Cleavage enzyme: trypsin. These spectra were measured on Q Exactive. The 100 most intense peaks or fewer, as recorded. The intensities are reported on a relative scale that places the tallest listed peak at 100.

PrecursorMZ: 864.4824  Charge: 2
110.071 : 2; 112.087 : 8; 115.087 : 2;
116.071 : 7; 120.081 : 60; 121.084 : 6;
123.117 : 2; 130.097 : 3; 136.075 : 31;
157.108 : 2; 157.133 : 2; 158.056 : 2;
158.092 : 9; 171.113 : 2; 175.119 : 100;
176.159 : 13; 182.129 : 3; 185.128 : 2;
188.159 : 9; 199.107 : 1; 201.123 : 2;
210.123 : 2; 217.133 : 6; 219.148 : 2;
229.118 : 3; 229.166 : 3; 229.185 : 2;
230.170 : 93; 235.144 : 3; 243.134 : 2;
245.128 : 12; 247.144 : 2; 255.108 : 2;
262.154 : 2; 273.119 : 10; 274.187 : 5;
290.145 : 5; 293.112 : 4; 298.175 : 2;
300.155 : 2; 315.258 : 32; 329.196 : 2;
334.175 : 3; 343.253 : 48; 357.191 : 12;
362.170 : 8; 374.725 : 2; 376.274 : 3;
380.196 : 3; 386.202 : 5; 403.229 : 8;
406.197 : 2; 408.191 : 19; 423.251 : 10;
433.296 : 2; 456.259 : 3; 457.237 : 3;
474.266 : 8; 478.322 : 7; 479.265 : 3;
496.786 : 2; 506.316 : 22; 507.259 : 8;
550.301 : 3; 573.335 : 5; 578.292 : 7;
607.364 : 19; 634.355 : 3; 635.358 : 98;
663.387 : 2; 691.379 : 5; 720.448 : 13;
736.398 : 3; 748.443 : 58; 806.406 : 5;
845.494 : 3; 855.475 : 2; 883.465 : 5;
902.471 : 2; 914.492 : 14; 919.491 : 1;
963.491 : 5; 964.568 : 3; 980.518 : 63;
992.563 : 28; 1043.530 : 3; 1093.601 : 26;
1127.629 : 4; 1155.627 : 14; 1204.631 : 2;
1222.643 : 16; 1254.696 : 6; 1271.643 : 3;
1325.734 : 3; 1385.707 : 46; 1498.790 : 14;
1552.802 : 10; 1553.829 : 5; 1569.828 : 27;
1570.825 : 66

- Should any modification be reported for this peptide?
  Yes - a TMT 6/10/11-plex tag on the N-terminus.

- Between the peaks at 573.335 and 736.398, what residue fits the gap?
  A gap of 163.063 fits tyrosine (Y), residue mass 163.063.

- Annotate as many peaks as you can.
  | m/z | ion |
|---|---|
| 112.087 | immonium R-NH3 |
| 120.081 | immonium F |
| 121.084 | immonium F 13C |
| 136.075 | immonium Y |
| 157.108 | y1-H2O+ |
| 157.133 | int AL-CO |
| 158.092 | y1-NH3+ |
| 171.113 | int VA |
| 175.119 | y1+ |
| 185.128 | int AL |
| 201.123 | int LD-CO |
| 217.133 | int PF-CO |
| 229.118 | int LD |
| 230.170 | tag ion |
| 243.134 | int EI |
| 245.128 | int PF |
| 273.119 | y2-NH3+ |
| 290.145 | y2+ |
| 293.112 | int YE |
| 300.155 | int ALD |
| 315.258 | a1+ |
| 334.175 | int YVA |
| 343.253 | b1+ |
| 386.202 | y3-NH3+ |
| 403.229 | y3+ |
| 406.197 | int YEI |
| 408.191 | int PFY |
| 456.259 | y4-H2O+ |
| 457.237 | y4-NH3+ |
| 474.266 | y4+ |
| 478.322 | a2+ |
| 506.316 | b2+ |
| 507.259 | int PFYV |
| 573.335 | y5+ |
| 578.292 | int PFYVA |
| 607.364 | a3+ |
| 635.358 | b3+ |
| 691.379 | int PFYVAL |
| 720.448 | a4+ |
| 736.398 | y6+ |
| 748.443 | b4+ |
| 845.494 | b5+ |
| 855.475 | parent-H2O++ |
| 883.465 | y7+ |
| 963.491 | y8-NH3+ |
| 964.568 | a6+ |
| 980.518 | y8+ |
| 992.563 | b6+ |
| 1093.601 | y9+ |
| 1127.629 | a7+ |
| 1155.627 | b7+ |
| 1204.631 | y10-H2O+ |
| 1222.643 | y10+ |
| 1254.696 | b8+ |
| 1325.734 | b9+ |
| 1385.707 | y11+ |
| 1553.829 | b11+ |

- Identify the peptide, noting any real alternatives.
  1) (tmt)-LYEIPFYVALDR (99%)